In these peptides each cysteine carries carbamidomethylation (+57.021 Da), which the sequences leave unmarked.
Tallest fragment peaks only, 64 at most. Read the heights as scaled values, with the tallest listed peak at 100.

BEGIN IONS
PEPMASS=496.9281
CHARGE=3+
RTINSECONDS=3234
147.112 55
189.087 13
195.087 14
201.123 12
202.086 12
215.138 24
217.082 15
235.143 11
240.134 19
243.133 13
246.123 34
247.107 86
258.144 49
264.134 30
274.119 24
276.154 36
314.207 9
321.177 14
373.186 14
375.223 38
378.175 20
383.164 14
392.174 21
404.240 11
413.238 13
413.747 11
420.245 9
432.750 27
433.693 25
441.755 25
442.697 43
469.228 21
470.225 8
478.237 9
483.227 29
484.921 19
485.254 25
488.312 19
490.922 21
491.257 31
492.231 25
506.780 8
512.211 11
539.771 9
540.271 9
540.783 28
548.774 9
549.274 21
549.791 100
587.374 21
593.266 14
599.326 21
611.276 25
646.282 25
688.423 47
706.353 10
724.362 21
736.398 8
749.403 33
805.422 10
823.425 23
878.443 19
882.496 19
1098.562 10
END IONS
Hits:
* QYVSEGHTVIVEK | 99%
Elemental formula: C66H105N17O22; Explained intensity: 55%; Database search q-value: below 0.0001; From protein: Alanine dehydrogenase (B9G79_06870, A0A1Z3N754); Protein positions: 25-37; Organism: Bdellovibrio bacteriovorus; Order not shown by the fragments: Q1-Y2, S4-E5, G6-H7
Labelled peaks:
y(10)++ 549.791
y(1) 147.112
y(2)-H2O 258.144
y(6) 688.423
b(8)-H2O++ 442.697
y(3) 375.223
y(2) 276.154
prec-NH3+++ 491.257
a(2) 264.134
y(10)-H2O++ 540.783
y(8)-H2O++ 432.750
y(8)++ 441.755
b(6)-H2O 646.282
b(9)-H2O++ 492.231
b(2)-H2O 274.119
prec-H2O+++ 490.922
b(7)-H2O++ 392.174
y(11)++ 599.326
y(5) 587.374
y(4) 488.312
y(8) 882.496
int(SE) 217.082
int(GH) 195.087
b(3)-H2O 373.186
int(SE-CO) 189.087
int(TV) 201.123
y(7)-H2O++ 404.240
b(10)-H2O++ 548.774
int(TVI) 314.207

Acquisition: Sample conditions: organism: Bdellovibrio bacteriovorus; material: cells; extract: whole cell extract; method: Q Exactive, HCD, 120 min gradient. The sample was digested using trypsin. Dissociation method: HCD.